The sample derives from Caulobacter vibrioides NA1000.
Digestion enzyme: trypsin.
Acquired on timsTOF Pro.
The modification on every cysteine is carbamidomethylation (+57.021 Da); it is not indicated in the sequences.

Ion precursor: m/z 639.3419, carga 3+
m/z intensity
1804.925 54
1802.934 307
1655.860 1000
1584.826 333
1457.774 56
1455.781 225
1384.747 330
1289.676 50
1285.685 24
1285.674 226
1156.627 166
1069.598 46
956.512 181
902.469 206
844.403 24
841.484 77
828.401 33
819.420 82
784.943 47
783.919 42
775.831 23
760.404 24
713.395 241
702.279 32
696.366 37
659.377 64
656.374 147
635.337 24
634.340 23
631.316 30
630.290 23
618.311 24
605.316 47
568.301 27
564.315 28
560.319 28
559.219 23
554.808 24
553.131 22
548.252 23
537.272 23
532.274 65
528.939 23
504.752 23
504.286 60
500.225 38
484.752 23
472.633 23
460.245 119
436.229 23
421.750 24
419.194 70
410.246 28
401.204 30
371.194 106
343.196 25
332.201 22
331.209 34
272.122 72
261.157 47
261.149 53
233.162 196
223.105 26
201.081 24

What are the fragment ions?
y16 = 1655.860, y15 = 1584.826, y13 = 1384.747, y17 = 1802.934, y7 = 713.395, y12 = 1285.674, y14 = 1455.781, a2 = 233.162, y9 = 956.512, y11 = 1156.627, y6 = 656.374, y4 = 460.245, internal AEAV = 371.194, y16-H2O++ = 819.420, y8 = 841.484, internal AEA = 272.122, internal FAEA = 419.194, b5 = 532.274, b2 = 261.157, y10 = 1069.598, y15-H2O++ = 783.919, y7-NH3 = 696.366, y3 = 331.209, y12-H2O++ = 634.340, b3 = 332.201

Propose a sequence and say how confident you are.
LFAEAVESIDKGPVEGVR, near certain

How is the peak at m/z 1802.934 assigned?
That's y17 at m/z 1802.934, in other words the last 17 residues (FAEAVESIDKGPVEGVR), charge 1+.

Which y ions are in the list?
y3, y4, y6, y7, y8, y9, y10, y11, y12, y13, y14, y15, y16 and y17.